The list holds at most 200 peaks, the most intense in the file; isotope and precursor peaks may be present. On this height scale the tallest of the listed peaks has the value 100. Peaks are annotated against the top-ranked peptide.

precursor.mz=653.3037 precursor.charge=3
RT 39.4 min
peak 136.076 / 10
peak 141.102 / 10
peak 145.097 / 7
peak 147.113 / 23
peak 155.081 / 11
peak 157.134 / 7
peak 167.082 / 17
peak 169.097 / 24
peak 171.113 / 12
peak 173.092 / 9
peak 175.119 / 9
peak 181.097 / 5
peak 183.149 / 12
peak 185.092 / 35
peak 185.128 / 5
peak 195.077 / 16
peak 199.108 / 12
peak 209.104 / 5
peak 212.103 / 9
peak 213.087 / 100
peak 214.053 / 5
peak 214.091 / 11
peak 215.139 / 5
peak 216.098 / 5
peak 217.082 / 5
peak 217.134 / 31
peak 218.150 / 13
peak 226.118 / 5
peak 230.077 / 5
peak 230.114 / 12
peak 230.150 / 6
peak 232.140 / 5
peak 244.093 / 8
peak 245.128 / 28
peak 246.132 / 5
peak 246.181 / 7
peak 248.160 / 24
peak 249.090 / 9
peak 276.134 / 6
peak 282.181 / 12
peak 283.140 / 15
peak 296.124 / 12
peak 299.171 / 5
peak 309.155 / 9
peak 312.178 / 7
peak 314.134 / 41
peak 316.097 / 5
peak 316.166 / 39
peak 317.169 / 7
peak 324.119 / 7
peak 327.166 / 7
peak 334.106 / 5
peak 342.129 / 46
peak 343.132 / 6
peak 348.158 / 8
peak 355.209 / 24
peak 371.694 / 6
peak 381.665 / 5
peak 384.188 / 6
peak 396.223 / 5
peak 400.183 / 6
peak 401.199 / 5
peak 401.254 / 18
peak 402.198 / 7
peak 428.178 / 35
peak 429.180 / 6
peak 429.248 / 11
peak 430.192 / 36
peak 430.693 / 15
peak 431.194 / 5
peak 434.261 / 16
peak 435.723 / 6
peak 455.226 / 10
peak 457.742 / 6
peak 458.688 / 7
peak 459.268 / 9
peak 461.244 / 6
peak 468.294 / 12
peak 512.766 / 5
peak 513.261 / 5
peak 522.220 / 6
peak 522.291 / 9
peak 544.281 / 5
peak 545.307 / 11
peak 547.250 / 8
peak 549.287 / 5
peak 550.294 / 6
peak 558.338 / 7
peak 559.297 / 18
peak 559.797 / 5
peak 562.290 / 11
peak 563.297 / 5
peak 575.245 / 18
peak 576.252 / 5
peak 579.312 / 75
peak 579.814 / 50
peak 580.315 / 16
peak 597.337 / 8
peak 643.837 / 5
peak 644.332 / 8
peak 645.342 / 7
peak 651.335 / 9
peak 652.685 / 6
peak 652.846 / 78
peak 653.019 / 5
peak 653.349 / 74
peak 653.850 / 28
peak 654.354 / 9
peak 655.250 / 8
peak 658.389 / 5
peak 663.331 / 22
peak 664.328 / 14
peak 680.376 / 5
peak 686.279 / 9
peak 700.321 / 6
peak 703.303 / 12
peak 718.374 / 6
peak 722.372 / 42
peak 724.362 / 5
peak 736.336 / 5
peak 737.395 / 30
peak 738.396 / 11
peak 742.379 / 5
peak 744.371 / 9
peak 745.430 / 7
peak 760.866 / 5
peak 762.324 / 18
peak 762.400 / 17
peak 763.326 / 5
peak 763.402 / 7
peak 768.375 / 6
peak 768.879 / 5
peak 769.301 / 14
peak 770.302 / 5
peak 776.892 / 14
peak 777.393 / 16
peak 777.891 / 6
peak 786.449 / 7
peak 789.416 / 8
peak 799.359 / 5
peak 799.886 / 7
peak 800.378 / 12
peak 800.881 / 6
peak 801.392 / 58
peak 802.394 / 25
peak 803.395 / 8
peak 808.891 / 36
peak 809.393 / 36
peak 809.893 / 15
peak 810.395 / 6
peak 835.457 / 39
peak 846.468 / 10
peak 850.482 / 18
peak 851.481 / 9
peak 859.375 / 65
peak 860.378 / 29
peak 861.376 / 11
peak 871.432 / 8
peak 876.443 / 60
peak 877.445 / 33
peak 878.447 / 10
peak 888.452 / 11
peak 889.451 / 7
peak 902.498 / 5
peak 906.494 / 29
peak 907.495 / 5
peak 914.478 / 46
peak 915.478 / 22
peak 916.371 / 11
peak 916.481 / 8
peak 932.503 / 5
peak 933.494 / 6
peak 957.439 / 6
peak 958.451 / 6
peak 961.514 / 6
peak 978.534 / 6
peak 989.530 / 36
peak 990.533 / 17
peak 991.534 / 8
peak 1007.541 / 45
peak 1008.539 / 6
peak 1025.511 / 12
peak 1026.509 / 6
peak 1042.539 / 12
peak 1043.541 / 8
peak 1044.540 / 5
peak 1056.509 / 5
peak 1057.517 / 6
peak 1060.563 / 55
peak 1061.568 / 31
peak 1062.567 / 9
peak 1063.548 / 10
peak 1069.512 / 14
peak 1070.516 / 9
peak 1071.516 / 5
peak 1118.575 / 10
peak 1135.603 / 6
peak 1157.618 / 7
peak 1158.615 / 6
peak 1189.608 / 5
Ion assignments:
147.11,y(1)+ +K
218.15,y(2)+ +A
355.21,y(3)+ +H
468.29,y(4)+ +L
597.34,y(5)+ +E
299.17,y(5)++
744.37,y(6)+ +M[+15.9949]
801.39,y(7)+ +G
401.20,y(7)++
914.48,y(8)+ +L
457.74,y(8)++
1042.54,y(9)+ +Q
1189.61,y(10)+ +F
808.89,y(14)++
213.09,b(2)+ +[+26.0157]-EG
342.13,b(3)+ +E
769.30,b(7)+
916.37,b(8)+ +F
680.38,y(6)-CH4SO+
737.40,y(7)-CH4SO+
850.48,y(8)-CH4SO+
978.53,y(9)-CH4SO+
1025.51,y(9)-NH3+
512.77,y(9)-H2O++
513.26,y(9)-NH3++
776.89,y(14)-CH4SO++
799.89,y(14)-H2O++
800.38,y(14)-NH3++
195.08,b(2)-H2O+
324.12,b(3)-H2O+
522.22,b(5)-H2O+
185.09,a(2)+
314.13,a(3)+
316.10,internal GM[+15.9949]E-H2O
334.11,internal GM[+15.9949]E
428.18,internal PTDN
575.25,internal PTDNF
703.30,internal PTDNFQ
214.09,b(2)+ iso1
343.13,b(3)+ iso1
429.18,internal PTDN iso1
576.25,internal PTDNF iso1
738.40,y(7)-CH4SO+ iso1
770.30,b(7)+ iso1
777.39,y(14)-CH4SO++ iso1
777.89,y(14)-CH4SO++ iso2
800.88,y(14)-NH3++ iso1
802.39,y(7)+ iso1
803.40,y(7)+ iso2
809.39,y(14)++ iso1
809.89,y(14)++ iso2
810.40,y(14)++ iso3
851.48,y(8)-CH4SO+ iso1
915.48,y(8)+ iso1
916.48,y(8)+ iso2
1026.51,y(9)-NH3+ iso1
1043.54,y(9)+ iso1
1044.54,y(9)+ iso2
Candidate: [+26.0157]-EGEPTDNFQLGM[+15.9949]ELHAK
Estimated probability: 85%
Monoisotopic mass: 1956.8887 Da
Mass error: +0.3 ppm
Explained intensity: 33%
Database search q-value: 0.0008
Protein match: Electron transfer flavoprotein-ubiquinone oxidoreductase (fixC, Q0KC07)
Protein positions: 174-190

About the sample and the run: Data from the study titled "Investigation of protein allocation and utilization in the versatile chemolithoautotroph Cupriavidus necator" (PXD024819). Sample from Cupriavidus necator H16. Sample details: strain: H16 (DSM 428); genome: GCA_000009285.2; material: whole cells; setting: chemostat steady state; medium: minimal medium, ammonium limitation (fructose carbon source); dilution rate: 0.20 per hour. Protease for the digest: trypsin. The instrument in this experiment was Q Exactive HF; ions were fragmented by HCD.